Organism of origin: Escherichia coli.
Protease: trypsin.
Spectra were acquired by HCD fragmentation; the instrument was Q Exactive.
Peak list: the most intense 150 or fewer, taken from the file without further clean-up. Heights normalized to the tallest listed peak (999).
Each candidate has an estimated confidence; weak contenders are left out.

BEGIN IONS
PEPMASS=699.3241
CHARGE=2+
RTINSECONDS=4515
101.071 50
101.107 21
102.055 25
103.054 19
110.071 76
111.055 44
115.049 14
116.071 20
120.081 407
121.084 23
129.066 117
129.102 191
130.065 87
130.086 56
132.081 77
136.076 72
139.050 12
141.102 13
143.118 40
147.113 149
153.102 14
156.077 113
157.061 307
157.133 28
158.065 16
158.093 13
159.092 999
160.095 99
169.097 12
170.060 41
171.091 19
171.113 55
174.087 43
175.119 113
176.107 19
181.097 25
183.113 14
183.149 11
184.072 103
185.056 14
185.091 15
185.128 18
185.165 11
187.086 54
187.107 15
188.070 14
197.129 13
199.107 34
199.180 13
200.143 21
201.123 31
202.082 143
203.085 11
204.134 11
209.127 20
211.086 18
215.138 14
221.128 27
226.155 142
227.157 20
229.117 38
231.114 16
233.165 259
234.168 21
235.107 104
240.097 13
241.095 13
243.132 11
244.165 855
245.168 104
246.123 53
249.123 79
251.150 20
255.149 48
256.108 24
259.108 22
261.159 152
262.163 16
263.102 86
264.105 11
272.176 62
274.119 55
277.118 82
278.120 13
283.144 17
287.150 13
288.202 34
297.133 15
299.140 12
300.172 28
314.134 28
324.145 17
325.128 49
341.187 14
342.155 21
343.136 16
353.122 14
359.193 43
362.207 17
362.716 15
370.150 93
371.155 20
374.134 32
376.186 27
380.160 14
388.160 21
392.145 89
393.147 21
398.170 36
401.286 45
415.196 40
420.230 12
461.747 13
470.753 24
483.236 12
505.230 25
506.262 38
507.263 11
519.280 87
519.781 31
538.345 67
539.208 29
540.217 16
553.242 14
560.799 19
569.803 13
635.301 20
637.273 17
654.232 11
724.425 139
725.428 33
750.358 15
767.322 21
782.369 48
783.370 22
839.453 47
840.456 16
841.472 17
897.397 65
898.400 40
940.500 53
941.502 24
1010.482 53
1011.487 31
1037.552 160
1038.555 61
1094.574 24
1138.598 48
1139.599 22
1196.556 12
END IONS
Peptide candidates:
#1 (cam)-GSWLDFEFDPK, probability 85%
Calculated monoisotopic mass: 1396.6299 Da; Matched intensity: 57%; Backbone bonds with an ion: 10 of 10; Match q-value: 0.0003; Protein match: DNA-directed RNA polymerase subunit beta (rpoB, P0A8V4); Neutral mass: 1396.634 Da
Peak identities:
101.107 → immonium K
102.055 → immonium E
115.049 → b1
120.081 → immonium F
121.084 → immonium F 13C
129.102 → y1-H2O
130.086 → y1-NH3
147.113 → y1
159.092 → immonium W
160.095 → immonium W 13C
174.087 → a2
184.072 → b2-H2O
201.123 → int LD-CO
202.082 → b2
203.085 → b2 13C
226.155 → y2-H2O
227.157 → y2-H2O 13C
229.117 → int LD
235.107 → int DF-CO
244.165 → y2
245.168 → y2 13C
246.123 → int SW-CO
249.123 → int FE-CO
256.108 → int SW-H2O
259.108 → int FE-H2O
263.102 → int DF
264.105 → int DF 13C
272.176 → int WL-CO
274.119 → int SW
277.118 → int FE
278.120 → int FE 13C
300.172 → int WL
341.187 → y3-H2O
359.193 → y3
370.150 → b3-H2O
371.155 → b3-H2O 13C
374.134 → int DFE-H2O
376.186 → int LDF
388.160 → b3
392.145 → int DFE
393.147 → int DFE 13C
415.196 → int WLD
483.236 → b4-H2O
505.230 → int LDFE
506.262 → y4
507.263 → y4 13C
635.301 → y5
782.369 → y6
783.370 → y6 13C
897.397 → y7
898.400 → y7 13C
1010.482 → y8
1011.487 → y8 13C
1196.556 → y9